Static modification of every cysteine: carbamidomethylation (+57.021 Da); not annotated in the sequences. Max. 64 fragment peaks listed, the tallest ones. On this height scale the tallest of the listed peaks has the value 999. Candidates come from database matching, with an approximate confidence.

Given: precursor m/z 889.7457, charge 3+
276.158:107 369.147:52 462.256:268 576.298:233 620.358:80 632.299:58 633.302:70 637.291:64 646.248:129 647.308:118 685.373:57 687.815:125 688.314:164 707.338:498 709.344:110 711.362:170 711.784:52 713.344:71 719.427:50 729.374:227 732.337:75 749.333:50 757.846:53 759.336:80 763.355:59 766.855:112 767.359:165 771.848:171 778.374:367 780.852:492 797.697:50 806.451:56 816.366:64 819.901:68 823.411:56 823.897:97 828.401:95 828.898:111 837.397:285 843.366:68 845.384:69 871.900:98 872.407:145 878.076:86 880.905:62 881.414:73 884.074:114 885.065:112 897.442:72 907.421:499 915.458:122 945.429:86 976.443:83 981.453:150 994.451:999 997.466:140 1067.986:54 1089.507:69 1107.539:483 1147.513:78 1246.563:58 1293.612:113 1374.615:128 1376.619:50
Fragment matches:
- y(2), 276.158
- y(4), 462.256
- y(5), 576.298
- y(11)^2+, 647.308
- y(6), 707.338
- y(12)^2+, 711.362
- b(7), 729.374
- y(7), 778.374
- b(14)-18^2+, 828.401
- b(14)-17^2+, 828.898
- b(15)-17^2+, 872.407
- parent-17^3+, 884.074
- b(8)-18, 897.442
- y(8), 907.421
- b(8), 915.458
- y(9)-18, 976.443
- y(9), 994.451
- y(10)-18, 1089.507
- y(10), 1107.539
- b(11), 1246.563
- y(11), 1293.612
Possible peptides: {"ETSSKPVWSEDKWLSEAMNSVEK": 0.90}
Modifications: none; Formula: C116H179N29O41S; Precursor mass error: -14.3 ppm; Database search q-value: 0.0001; Observed mass: 2666.215 Da

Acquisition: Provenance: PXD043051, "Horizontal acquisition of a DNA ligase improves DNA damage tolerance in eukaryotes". The sample is from Adineta vaga. The sample: material: whole animal soluble protein extract. Cleaved with trypsin. The spectra were recorded on timsTOF Pro.